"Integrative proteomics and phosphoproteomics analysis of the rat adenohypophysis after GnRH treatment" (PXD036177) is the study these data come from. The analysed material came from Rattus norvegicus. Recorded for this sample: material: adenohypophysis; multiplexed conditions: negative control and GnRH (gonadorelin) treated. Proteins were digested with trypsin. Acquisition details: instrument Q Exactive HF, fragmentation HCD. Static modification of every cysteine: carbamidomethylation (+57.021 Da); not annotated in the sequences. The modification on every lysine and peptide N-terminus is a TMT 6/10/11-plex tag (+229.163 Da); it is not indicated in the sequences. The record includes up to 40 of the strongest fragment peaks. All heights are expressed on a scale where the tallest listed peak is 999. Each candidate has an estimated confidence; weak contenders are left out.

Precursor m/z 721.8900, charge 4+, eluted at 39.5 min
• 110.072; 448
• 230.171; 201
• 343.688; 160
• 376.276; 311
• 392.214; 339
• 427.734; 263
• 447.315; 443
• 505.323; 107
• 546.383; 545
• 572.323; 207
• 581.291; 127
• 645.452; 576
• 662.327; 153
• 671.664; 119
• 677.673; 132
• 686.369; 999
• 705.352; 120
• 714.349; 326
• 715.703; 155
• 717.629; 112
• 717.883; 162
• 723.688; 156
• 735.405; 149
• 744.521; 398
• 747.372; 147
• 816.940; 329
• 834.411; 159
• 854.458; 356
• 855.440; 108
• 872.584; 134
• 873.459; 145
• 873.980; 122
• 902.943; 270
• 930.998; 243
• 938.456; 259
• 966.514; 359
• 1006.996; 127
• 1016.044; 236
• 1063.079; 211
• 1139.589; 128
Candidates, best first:
- NIDNPAVADIYTEHAHQVVVAK, carrying a sodium ion in place of a proton (+21.982 Da) at an undetermined site [0.90]
Protein: WD repeat-containing protein 1 (Wdr1, Q5RKI0) | Neutral mass: 2883.531 Da
Matched peaks:
110.072: imm. H
230.171: tag ion
376.276: y1
447.315: y2
505.323: y7^2+
546.383: y3
572.323: b3
645.452: y4
671.664: b16^3+
686.369: b4
714.349: b17^3+
717.629: precursor-NH3^4+
717.883: precursor-NH3^4+ 13C
735.405: y11^2+
744.521: y5
747.372: b18^3+
816.940: y12^2+
854.458: b6
872.584: y6
902.943: b14^2+
930.998: y14^2+
938.456: b15^2+
966.514: y15^2+
1006.996: b16^2+
1016.044: y16^2+
1139.589: b9